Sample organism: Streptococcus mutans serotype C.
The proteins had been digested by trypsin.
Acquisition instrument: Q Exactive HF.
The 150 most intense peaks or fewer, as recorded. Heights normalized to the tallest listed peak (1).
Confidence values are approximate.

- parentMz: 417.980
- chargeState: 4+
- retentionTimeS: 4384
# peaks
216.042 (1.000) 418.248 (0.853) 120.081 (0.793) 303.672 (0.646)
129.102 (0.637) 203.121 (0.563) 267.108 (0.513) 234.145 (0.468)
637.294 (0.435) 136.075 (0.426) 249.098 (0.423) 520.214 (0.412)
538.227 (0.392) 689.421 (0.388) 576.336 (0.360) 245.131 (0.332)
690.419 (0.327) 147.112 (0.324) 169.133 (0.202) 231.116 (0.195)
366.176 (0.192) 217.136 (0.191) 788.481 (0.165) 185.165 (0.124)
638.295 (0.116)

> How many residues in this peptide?
It has 15 residues.

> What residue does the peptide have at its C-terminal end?
Lysine, symbol K.

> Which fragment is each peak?
147.11 is y1+, 234.15 is y2+, 576.34 is y5+, 689.42 is y6+, 788.48 is y7+, 267.11 is b2+, 366.18 is b3+, 538.23 is b5+, 637.29 is b6+, 129.10 is y1-H2O+, 249.10 is b2-H2O+, 520.21 is b5-H2O+, 203.12 is int(MV-CO), 217.14 is int(LM-CO), 231.12 is int(MV), 245.13 is int(LM), 638.30 is b6+ M+1, 690.42 is y6+ M+1

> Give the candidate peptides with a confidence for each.
EHVGDVLMVIVKDSK (prob. 0.99)

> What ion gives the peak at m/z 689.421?
At m/z 689.421 the ion is y6+, which denotes the last 6 residues (IVKDSK), charge 1+.